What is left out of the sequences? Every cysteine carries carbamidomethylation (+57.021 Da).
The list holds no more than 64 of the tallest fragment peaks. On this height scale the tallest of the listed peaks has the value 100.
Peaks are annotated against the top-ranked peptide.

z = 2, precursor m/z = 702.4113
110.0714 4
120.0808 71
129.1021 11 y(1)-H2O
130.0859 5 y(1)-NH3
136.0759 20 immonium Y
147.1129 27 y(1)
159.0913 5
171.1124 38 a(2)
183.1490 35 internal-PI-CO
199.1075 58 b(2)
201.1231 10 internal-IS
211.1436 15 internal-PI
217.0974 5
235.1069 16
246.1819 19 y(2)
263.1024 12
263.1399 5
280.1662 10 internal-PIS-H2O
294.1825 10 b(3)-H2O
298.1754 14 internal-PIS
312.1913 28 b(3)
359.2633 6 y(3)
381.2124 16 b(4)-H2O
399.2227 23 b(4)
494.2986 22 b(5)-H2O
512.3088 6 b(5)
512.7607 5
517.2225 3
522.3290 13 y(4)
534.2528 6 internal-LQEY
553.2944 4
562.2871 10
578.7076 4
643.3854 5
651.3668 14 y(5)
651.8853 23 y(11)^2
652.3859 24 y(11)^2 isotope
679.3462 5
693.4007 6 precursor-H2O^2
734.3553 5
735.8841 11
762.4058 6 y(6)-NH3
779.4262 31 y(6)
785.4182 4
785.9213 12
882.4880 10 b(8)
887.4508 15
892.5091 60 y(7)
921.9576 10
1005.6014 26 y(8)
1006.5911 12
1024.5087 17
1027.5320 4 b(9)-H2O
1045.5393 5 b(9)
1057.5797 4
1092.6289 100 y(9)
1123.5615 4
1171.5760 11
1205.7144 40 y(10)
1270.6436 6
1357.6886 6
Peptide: TPISLLQEYLVK [0.99]
PTMs: none
Molecular formula: C66H110N14O19
Observed mass: 1402.808 Da
Stretches of unproven order: none
Probable second peptide in the scan: FDGSEVLSVFHEDLNQLR, charge 3, m/z 702.35; its peaks: b(2) 263.1024, y(5) 643.3854, y(7) 887.4508, y(8) 1024.5087, y(9) 1171.5760, y(10) 1270.6436, y(11) 1357.6886

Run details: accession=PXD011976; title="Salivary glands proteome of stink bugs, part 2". Sample species: Nezara viridula. Recorded for this sample: material: salivary glands; sex and stage: mature female; extract: soluble protein extract, trypsin digest. Proteins were subjected to digestion with trypsin. Measured on Q Exactive Plus.